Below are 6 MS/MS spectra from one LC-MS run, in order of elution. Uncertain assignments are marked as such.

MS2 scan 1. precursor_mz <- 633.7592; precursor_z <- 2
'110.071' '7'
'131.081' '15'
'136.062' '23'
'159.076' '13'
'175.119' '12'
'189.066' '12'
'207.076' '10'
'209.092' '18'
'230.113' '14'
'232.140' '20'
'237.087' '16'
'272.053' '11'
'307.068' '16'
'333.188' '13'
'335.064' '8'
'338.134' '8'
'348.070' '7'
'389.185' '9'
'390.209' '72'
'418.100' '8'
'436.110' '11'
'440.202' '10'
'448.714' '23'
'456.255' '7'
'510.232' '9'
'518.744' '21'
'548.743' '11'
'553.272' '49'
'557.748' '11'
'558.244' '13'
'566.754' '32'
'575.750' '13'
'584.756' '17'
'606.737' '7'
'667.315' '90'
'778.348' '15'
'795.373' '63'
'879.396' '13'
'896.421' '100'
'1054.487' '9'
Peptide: MS(+79.97)ATQNYGTGR selected as M+1 - secure, 99%
Mods: phosphorylation on S2
Formula: C47H77N16O21PS
Matched intensity: 66%
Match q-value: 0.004
Taxon: Pseudomonas aeruginosa
Precursor neutral mass: 1265.504 Da (M+1 peak)
Peak identities: {"131.081": "GT-CO internal", "159.076": "GT internal", "175.119": "y1", "230.113": "TQ internal", "232.140": "y2", "333.188": "y3", "389.185": "y7-H2O++", "390.209": "y4", "440.202": "y8-NH3++", "448.714": "y8++", "518.744": "y10-H3PO4++", "553.272": "y5", "667.315": "y6", "778.348": "y7-NH3", "795.373": "y7", "879.396": "y8-NH3", "896.421": "y8"}

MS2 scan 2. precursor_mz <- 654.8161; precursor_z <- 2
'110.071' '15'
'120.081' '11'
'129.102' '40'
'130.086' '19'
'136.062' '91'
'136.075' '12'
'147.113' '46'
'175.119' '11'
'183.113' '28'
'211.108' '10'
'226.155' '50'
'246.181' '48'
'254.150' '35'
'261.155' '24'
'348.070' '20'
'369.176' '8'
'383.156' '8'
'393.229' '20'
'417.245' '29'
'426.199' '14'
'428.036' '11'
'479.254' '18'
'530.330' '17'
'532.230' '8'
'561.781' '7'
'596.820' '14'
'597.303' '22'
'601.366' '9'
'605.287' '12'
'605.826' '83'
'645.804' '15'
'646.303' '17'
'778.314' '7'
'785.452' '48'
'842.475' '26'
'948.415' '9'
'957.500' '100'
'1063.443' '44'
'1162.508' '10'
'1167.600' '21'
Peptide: AS(+79.97)IN(+0.98)GPSALGVNK - probable, 90%
Mods: phosphorylation on S2 and deamidation on N4
Formula: C52H90N15O22P
Matched intensity: 56%
Taxon: Pseudomonas aeruginosa
Precursor neutral mass: 1307.618 Da
Peak identities: {"129.102": "y1-H2O", "130.086": "y1-NH3", "147.113": "y1", "254.150": "b3-H3PO4", "261.155": "y2", "369.176": "b4-H3PO4", "393.229": "y8++", "417.245": "y4", "426.199": "b5-H3PO4", "479.254": "y10++", "530.330": "y5", "601.366": "y6", "605.826": "precursor-H3PO4++", "645.804": "precursor-H2O++", "646.303": "precursor-NH3++", "785.452": "y8", "842.475": "y9", "957.500": "y10", "1162.508": "b12"}

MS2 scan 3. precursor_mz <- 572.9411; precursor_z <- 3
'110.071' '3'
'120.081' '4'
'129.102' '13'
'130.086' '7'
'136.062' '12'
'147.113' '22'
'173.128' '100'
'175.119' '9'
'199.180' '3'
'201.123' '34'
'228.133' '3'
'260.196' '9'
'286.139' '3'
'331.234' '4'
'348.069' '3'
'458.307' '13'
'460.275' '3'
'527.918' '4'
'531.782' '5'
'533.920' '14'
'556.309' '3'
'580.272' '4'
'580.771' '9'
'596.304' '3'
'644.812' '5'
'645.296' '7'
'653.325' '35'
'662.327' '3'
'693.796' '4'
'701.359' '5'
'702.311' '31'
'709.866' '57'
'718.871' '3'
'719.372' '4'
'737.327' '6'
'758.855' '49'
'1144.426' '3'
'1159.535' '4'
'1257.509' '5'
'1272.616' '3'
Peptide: SLINEYRAT(+79.97)EEAIK - secure, 99%
Mods: phosphorylation on T9
Formula: C71H118N19O28P
Matched intensity: 78%
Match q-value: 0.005
Taxon: Pseudomonas aeruginosa
Precursor neutral mass: 1715.801 Da
Peak identities: {"129.102": "y1-H2O", "130.086": "y1-NH3", "147.113": "y1", "173.128": "a2", "201.123": "b2", "228.133": "IN internal", "260.196": "y2", "331.234": "y3", "460.275": "y4", "531.782": "y9-H3PO4++", "580.771": "y9++", "596.304": "y10-H3PO4++", "644.812": "b11-H3PO4++", "645.296": "y10++", "653.325": "y11-H3PO4++", "693.796": "b11++", "702.311": "y11++", "709.866": "y12-H3PO4++", "758.855": "y12++"}

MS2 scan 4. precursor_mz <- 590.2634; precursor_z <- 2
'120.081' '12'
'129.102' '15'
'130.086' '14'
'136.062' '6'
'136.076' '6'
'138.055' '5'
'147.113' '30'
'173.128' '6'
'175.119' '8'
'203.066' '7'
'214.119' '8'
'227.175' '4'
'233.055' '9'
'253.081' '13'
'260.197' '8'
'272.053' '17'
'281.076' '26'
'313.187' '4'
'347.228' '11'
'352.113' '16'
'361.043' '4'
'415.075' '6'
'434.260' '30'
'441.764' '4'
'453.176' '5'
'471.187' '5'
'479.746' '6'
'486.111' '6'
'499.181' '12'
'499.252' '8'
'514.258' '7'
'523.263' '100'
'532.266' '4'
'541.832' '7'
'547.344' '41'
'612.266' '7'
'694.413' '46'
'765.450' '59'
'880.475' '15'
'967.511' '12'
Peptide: MS(+79.97)DAFLSSIK selected as M+1 - secure, 99%
Mods: phosphorylation on S2
Formula: C48H80N11O19PS
Matched intensity: 46%
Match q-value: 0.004
Taxon: Pseudomonas aeruginosa
Precursor neutral mass: 1178.512 Da (M+1 peak)
Peak identities: {"120.081": "immonium F", "129.102": "y1-H2O", "130.086": "y1-NH3", "147.113": "y1", "260.197": "y2", "347.228": "y3", "434.260": "y4", "547.344": "y5", "694.413": "y6", "765.450": "y7", "880.475": "y8"}

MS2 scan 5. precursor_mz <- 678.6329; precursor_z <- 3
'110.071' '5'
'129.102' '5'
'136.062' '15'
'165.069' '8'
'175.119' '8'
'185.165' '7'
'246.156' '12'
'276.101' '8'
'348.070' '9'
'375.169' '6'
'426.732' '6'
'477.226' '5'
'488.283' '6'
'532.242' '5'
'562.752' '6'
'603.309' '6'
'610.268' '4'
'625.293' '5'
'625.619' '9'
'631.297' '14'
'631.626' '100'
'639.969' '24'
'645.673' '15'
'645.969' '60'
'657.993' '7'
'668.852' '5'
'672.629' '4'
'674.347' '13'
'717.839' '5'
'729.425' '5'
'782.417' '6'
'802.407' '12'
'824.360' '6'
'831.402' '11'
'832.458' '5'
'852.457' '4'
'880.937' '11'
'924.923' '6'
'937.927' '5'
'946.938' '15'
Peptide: ENT(+79.97)T(+79.97)IIDGAGVQADIEAR selected as M+1 - favoured, 80%; alternatively EN(+0.98)T(+79.97)T(+79.97)IIDGAGVQADIEAR - outside chance, 5%
Deamidation and a 13C precursor both add about 1 Da.
Taxon: Pseudomonas aeruginosa
Precursor neutral mass: 2032.877 Da (M+1 peak)
Peak identities under the best match: {"175.119": "y1", "246.156": "y2", "488.283": "y4", "603.309": "y5", "674.347": "y6", "802.407": "y7"}

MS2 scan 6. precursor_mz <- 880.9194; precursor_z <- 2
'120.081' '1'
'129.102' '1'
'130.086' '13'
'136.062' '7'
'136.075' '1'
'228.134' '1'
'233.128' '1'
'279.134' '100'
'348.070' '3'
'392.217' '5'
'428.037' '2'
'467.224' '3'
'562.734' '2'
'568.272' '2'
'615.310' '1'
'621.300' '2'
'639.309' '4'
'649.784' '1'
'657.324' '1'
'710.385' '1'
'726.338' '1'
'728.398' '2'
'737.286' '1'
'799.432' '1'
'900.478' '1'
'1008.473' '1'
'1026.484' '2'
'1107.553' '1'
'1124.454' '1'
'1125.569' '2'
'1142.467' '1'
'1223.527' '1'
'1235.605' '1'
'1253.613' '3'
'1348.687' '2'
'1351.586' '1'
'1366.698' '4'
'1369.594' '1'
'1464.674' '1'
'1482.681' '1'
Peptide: GGSST(+79.97)LTASQTAVGALPY - outside chance, 20%; alternatively GGSSTLT(+79.97)ASQTAVGALPY - outside chance, 15%; alternatively GGSS(+79.97)TLTASQTAVGALPY - outside chance, 15%; alternatively GGS(+79.97)STLTASQTAVGALPY - outside chance, 5%
The doubt is over which residue is modified.
Precursor neutral mass: 1759.824 Da
Peak identities under the best match: {"136.075": "immonium Y", "228.134": "AVG internal", "279.134": "y2", "392.217": "y3", "657.324": "b8-H3PO4", "737.286": "b8-H2O", "1124.454": "b12-H2O", "1142.467": "b12", "1223.527": "b13-H2O", "1351.586": "b15-H2O", "1369.594": "b15", "1464.674": "b16-H2O", "1482.681": "b16"}

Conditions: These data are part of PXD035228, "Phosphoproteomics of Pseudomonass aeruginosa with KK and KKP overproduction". The sample analysed here came from Pseudomonas aeruginosa PAO1. The sample: strain: PAO1; genotype: overexpression of pfkA-pfkB-pfpC (KKP) from pHERD20T; treatment: L-arabinose induction; medium: LB with ampicillin. Protease: trypsin. Recorded with HCD fragmentation (instrument: Q Exactive HF).